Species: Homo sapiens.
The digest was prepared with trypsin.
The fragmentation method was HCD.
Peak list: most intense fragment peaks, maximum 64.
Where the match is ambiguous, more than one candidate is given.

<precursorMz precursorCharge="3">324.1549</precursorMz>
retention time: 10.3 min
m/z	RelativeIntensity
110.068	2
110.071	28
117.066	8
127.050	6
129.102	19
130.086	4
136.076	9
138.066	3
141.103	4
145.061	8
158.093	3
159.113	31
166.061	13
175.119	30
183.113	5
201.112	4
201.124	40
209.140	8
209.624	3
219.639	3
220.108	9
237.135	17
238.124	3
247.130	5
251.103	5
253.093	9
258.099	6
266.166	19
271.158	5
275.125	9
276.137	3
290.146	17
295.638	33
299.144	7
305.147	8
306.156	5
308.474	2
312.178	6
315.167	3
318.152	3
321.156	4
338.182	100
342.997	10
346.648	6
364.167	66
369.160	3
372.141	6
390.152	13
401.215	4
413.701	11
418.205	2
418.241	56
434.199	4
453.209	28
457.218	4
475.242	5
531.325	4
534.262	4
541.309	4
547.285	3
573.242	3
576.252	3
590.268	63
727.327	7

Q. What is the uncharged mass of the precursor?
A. It is 969.443 Da, since (m/z − 1.00728) × 3 gives that value.

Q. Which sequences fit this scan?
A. GSVHHDYR (confident, 99%)

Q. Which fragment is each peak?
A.
mz,ion
110.071,imm(H)
117.066,a2
127.050,b2-H2O
136.076,imm(Y)
145.061,b2
158.093,y1-NH3
175.119,y1
209.140,VH-CO internal
237.135,VH internal
247.130,HH-CO internal
253.093,HD internal
275.125,HH internal
276.137,y6^3
295.638,y4^2
305.147,y7^3
318.152,parent-H2O^3
321.156,y2-NH3
338.182,y2
364.167,y5^2
390.152,HHD internal
413.701,y6^2
453.209,y3
457.218,y7^2
573.242,y4-NH3
590.268,y4
727.327,y5